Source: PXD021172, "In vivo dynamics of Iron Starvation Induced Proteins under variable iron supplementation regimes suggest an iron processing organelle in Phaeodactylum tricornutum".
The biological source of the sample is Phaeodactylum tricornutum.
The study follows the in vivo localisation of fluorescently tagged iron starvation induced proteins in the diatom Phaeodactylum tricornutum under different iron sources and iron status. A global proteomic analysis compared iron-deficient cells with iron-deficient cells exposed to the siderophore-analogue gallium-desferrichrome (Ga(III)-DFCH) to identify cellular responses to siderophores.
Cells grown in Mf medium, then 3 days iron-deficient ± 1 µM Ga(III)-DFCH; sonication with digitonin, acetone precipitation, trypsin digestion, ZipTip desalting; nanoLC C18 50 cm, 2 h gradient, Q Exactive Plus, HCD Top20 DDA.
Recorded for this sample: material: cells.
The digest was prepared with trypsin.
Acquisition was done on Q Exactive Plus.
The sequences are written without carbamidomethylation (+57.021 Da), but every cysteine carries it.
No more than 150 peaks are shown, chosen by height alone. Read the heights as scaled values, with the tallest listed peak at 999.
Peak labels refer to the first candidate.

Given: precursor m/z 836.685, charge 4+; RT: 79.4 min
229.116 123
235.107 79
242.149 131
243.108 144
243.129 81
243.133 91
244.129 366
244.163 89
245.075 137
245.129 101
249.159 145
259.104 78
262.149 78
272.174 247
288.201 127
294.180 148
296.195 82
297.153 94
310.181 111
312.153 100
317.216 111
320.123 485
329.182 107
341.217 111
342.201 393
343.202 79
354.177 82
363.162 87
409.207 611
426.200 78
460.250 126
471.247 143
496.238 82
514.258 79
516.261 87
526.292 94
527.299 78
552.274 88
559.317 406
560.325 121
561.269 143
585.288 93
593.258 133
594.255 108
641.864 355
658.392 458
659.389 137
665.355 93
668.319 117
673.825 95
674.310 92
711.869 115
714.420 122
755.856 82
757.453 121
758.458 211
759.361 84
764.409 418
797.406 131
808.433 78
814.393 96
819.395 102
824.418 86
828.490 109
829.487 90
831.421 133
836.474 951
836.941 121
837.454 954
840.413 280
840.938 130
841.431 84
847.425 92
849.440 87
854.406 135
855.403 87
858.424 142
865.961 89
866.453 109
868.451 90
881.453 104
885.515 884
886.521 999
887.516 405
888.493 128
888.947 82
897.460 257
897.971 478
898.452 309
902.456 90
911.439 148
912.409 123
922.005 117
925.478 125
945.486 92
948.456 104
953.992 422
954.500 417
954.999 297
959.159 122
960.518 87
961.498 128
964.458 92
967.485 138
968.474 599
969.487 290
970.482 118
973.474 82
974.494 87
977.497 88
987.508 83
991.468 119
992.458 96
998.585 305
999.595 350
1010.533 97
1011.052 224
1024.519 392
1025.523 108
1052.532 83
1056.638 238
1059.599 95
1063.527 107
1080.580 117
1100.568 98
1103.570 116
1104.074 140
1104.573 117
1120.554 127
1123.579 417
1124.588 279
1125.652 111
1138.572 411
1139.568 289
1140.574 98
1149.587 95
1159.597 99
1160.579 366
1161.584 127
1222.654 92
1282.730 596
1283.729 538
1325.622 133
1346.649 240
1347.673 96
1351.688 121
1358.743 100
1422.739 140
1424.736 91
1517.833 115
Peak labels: 526.292 is y4; 911.439 is y7 +M[Oxidation]HT; 1024.519 is y8 +L; 1123.579 is y9 +V; 1222.654 is y10 +V; 1351.688 is y11 +E; 1422.739 is y12 +A; 711.869 is y12++; 897.460 is y16++; 953.992 is y17++ +L; 1010.533 is y18++ +L; 1103.570 is y19++ +W; 342.201 is b3 +IID; 471.247 is b4 +E; 665.355 is b6 +PP; 764.409 is b7 +V; 1138.572 is b11; 960.518 is y8-CH4SO; 1358.743 is y12-CH4SO; 1517.833 is y13-H2O; 831.421 is y15-H2O++; 888.947 is y16-NH3++; 922.005 is y17-CH4SO++; 945.486 is y17-NH3++; 948.456 is b9-H2O; 1120.554 is b11-H2O; 242.149 is GLA internal; 259.104 is NSG internal; 294.180 is PPV internal; 312.153 is PVD internal; 329.182 is SGLA internal; 341.217 is LLN internal; 409.207 is PPVD internal; 496.238 is PPVDS internal; 343.202 is b3 13C; 954.500 is y17++ 13C; 954.999 is y17++ 13C2; 1025.523 is y8 13C; 1104.074 is y19++ 13C; 1104.573 is y19++ 13C2; 1124.588 is y9 13C; 1139.568 is b11 13C; 1140.574 is b11 13C2
Interpretation: IIDEPPVDSTAWLLNSGLAEVVLM[Oxidation]HTHEIK - almost certain, 99%
Mods: oxidation on M24
Elemental formula: C150H239N37O47S
Calculated monoisotopic mass: 3342.7170 Da
Backbone bonds with an ion: 15 of 29
From protein: Uncharacterized protein (PHATR_43934, B5Y4T6)
Residues: 6-35
Taxon: Phaeodactylum tricornutum
Neutral mass: 3342.711 Da